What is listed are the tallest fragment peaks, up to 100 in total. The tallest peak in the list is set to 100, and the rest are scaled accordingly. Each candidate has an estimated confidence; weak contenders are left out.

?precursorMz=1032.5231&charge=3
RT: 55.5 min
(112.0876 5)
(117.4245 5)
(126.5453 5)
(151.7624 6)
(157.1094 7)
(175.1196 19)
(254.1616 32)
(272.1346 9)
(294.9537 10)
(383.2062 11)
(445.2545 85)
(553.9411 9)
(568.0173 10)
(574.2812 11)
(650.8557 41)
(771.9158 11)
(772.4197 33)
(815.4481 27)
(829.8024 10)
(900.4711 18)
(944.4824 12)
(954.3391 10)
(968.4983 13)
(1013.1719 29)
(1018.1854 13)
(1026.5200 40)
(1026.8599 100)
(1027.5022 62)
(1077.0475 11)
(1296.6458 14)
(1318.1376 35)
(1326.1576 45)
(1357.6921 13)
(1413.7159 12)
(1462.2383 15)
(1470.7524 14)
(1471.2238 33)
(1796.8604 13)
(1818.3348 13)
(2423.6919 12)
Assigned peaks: 1026.8599 p-NH3+++ | 445.2545 y4 | 1326.1576 b22++ | 650.8557 y11++ | 1026.5200 p-H2O+++ | 254.1616 b2 | 815.4481 y7 | 175.1196 y1 | 900.4711 y15++ | 1296.6458 b11 | 968.4983 b8 | 944.4824 y8 | 771.9158 y13++ | 383.2062 b3 | 272.1346 y2-NH3 | 157.1094 y1-H2O | 112.0876 imm. R-NH3
Putative peptide: RPEQVTWAAQEQELESLREQLEGVNR, fairly high, 90%
Theoretical neutral mass: 3094.5432 Da | Protein match: Coiled-coil domain-containing protein 22 (CCDC22, O60826) | Residues: 321-346 | Organism: Homo sapiens | Order taken from the database: R1-P2, Q4-A8, A9-E11, Q12-E13, L14-E15, S16-R18, Q20-E22, G23-N25

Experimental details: Organism of origin: Homo sapiens. Peptides were generated by digestion with trypsin. Fragmentation by HCD.